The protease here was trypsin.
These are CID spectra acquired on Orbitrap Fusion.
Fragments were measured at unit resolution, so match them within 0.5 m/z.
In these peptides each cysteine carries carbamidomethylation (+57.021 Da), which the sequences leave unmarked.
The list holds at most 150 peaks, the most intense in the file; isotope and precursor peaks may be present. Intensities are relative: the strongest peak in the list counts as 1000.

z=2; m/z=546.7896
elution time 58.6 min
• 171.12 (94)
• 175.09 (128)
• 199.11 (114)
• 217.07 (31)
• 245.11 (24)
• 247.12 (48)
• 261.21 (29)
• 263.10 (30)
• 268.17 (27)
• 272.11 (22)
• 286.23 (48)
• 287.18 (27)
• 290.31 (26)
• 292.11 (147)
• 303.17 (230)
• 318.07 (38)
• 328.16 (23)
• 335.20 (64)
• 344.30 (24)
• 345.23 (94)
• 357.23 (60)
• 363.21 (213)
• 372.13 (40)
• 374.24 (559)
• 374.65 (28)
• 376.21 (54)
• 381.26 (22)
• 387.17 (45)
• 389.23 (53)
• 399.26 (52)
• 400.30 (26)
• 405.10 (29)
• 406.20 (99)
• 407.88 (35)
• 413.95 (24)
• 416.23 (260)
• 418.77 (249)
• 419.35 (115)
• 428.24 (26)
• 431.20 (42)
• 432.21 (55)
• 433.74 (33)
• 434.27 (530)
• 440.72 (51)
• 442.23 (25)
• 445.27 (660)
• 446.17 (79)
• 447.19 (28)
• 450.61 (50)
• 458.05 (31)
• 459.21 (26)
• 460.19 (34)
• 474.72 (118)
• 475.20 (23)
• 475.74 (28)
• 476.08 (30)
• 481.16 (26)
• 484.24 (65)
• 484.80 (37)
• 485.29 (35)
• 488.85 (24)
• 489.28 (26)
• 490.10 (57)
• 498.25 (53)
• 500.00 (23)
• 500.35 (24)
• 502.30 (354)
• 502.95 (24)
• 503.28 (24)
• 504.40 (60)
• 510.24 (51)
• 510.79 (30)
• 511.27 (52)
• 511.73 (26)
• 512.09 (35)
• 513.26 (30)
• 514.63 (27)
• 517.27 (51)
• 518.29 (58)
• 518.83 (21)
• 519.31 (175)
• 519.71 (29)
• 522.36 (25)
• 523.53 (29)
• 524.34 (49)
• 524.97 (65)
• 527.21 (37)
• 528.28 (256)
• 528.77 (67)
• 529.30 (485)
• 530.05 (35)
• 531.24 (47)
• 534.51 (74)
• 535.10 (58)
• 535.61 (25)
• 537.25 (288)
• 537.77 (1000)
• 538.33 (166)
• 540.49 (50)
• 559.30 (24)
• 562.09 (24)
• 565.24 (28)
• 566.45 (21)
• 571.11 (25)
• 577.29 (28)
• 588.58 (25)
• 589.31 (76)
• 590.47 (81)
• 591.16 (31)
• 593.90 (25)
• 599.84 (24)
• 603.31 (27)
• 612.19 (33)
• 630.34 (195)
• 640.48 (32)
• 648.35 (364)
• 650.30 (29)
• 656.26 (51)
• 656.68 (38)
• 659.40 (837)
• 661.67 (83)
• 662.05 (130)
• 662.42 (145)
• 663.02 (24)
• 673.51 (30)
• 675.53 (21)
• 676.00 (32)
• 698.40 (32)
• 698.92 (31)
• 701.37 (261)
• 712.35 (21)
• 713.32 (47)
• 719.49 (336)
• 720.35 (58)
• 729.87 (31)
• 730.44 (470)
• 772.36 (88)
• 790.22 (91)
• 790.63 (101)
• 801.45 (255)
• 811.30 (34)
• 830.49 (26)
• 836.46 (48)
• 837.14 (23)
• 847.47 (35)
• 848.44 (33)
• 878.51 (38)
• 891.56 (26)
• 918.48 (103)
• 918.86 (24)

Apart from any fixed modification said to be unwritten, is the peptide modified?
The answer is no.

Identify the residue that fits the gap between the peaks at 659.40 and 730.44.
Spacing 71.04 -> alanine (A), residue mass 71.04.

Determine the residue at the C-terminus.
That is arginine (R).

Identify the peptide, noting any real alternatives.
1. SGFAALTAAQR 98%

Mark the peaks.
175.09 -> y1; 292.11 -> b3; 303.17 -> y2; 335.20 -> a4; 345.23 -> b4-H2O; 363.21 -> b4; 374.24 -> y3; 406.20 -> a5; 416.23 -> b5-H2O; 434.27 -> b5; 445.27 -> y4; 446.17 -> y4 iso1; 474.72 -> y9^2; 519.31 -> a6; 528.28 -> y5-H2O; 529.30 -> b6-H2O or y5-NH3; 537.77 -> precursor-H2O^2; 630.34 -> b7-H2O; 648.35 -> b7; 659.40 -> y6; 701.37 -> b8-H2O; 719.49 -> b8; 720.35 -> b8 iso1; 730.44 -> y7; 772.36 -> b9-H2O; 801.45 -> y8; 918.48 -> b10